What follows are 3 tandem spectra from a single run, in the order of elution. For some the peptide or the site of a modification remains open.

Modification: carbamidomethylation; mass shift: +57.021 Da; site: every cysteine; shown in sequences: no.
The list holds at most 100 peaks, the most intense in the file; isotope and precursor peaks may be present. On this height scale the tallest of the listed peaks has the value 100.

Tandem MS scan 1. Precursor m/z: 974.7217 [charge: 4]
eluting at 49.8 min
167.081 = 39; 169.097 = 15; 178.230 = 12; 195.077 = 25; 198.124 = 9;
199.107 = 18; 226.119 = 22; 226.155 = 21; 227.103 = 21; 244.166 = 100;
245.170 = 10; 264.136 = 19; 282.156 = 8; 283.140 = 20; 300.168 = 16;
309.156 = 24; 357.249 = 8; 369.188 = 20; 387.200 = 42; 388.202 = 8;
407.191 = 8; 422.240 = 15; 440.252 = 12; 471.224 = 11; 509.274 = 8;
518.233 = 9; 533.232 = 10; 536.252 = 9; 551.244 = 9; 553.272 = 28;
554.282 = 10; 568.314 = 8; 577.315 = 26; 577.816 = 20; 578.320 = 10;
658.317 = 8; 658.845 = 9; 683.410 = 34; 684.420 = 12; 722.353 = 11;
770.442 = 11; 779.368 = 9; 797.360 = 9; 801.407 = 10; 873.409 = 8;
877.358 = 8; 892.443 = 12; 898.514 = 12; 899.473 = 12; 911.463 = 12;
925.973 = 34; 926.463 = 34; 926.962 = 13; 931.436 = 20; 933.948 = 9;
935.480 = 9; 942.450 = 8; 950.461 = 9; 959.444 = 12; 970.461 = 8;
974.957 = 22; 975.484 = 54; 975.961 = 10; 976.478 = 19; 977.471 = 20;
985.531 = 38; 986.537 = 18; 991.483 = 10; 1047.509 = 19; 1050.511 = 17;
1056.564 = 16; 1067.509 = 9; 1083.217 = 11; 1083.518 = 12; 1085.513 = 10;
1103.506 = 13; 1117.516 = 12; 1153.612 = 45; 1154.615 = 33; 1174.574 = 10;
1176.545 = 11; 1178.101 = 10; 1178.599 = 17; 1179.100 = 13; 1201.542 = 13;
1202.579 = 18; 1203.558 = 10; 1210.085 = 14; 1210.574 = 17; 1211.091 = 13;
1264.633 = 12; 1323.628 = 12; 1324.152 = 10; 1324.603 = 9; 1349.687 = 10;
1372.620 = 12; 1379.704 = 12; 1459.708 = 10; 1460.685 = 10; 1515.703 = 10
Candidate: GNKSPSPPPDGS[Phospho]PAATPEIRVN[Deamidated]HEPEPASGASPGATIPK
How sure: 0.85
Lower-ranked matches: something unlisted (0.15)
Calculated monoisotopic mass: 3894.8425 Da
Protein: Myc box-dependent-interacting protein 1 (Bin1, O08539)
Matched peaks: {"244.166": "y2 +PK", "357.249": "y3 +I", "683.410": "y7", "770.442": "y8 +S", "985.531": "y11 +SGA", "1056.564": "y12 +A", "1153.612": "y13 +P", "577.315": "y13++", "1379.704": "y15 +PE", "1178.101": "y23++", "300.168": "b3 +GNK", "387.200": "b4 +S", "977.471": "b10", "226.155": "y2-H2O", "568.314": "y13-H2O++", "282.156": "b3-H2O", "283.140": "b3-NH3", "369.188": "b4-H2O", "553.272": "b6-H2O", "1103.506": "b12-H3PO4", "722.353": "b16-H3PO4++", "1117.516": "b22-NH3++", "1210.085": "b24-H3PO4++", "970.461": "p-NH3++++", "226.119": "internal PGA", "407.191": "internal PPPD", "440.252": "internal PGATI", "245.170": "y2 M+1", "388.202": "b4 M+1", "577.816": "y13++ M+1", "578.320": "y13++ M+2", "986.537": "y11 M+1", "1154.615": "y13 M+1", "1178.599": "y23++ M+1", "1179.100": "y23++ M+2"}

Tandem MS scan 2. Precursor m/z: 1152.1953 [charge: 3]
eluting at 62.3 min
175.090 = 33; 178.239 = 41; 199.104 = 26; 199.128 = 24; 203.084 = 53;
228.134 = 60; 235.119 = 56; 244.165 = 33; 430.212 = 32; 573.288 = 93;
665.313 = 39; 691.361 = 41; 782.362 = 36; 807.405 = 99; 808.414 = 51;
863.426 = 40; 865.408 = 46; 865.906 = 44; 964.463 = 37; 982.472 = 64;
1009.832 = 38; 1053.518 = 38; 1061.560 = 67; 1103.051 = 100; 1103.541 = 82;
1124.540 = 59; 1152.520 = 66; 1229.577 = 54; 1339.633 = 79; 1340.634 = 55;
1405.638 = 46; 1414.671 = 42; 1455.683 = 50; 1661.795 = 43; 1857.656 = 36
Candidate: AMVQVSDQTMHSIPTS[Phospho]PSHGSAAAYQGFSPQR selected as M+1
How sure: 0.55
Lower-ranked matches: AMVQVSDQTMHSIPTSPS[Phospho]HGSAAAYQGFSPQR selected as M+1 (0.20); AMVQVSDQTMHSIPT[Phospho]SPSHGSAAAYQGFSPQR selected as M+1 (0.10); something unlisted (0.15)
Protein: Pleckstrin homology domain containing, family A member 5 (Plekha5, E9Q6H8)
Matched peaks (first sequence): {"691.361": "y6", "982.472": "y8 +YQ", "1053.518": "y9 +A", "1124.540": "y10 +A", "1339.633": "y13 +GSA", "782.362": "y15++ +SH", "203.084": "b2 +AM", "430.212": "b4 +VQ", "964.463": "y8-H2O", "865.408": "y17-H3PO4++", "175.090": "a2", "865.906": "y17-H3PO4++ M+1", "1340.634": "y13 M+1"}

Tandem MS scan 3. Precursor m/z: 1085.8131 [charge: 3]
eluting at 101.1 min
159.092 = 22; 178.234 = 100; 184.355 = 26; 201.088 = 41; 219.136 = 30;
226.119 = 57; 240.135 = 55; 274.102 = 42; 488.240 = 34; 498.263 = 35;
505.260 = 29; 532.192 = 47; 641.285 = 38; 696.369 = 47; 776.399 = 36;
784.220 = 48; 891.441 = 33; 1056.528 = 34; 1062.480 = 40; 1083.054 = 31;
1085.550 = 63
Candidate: SDAEEVDFAGWLCS[Phospho]TIGLN[Deamidated]QPSTPTHAASI
How sure: 0.20
Lower-ranked matches: SDAEEVDFAGWLCSTIGLNQPST[Phospho]PTHAASI selected as M+1 (0.15); SDAEEVDFAGWLCSTIGLNQPS[Phospho]TPTHAASI selected as M+1 (0.05); SDAEEVDFAGWLCST[Phospho]IGLNQPSTPTHAASI selected as M+1 (0.05); something unlisted (0.55)
Matched peaks (first sequence): {"219.136": "y2 +SI", "498.263": "y5 +HAA", "696.369": "y7 +PT", "274.102": "b3 +SDA", "532.192": "b5 +EE", "159.092": "immonium W"}

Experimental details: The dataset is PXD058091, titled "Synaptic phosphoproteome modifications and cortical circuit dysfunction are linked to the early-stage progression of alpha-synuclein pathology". The sample comes from Mus musculus. Cortex homogenized in ammonium bicarbonate with inhibitors, acetone precipitated, reduced/alkylated (iodoethanol), barocycler trypsin digestion, C18 desalting, PolyMAC phosphopeptide enrichment; nanoLC C18 160-min gradient, Orbitrap Fusion Lumos DDA HCD. Proteolysis was carried out with trypsin. Measured on Orbitrap Fusion Lumos (HCD).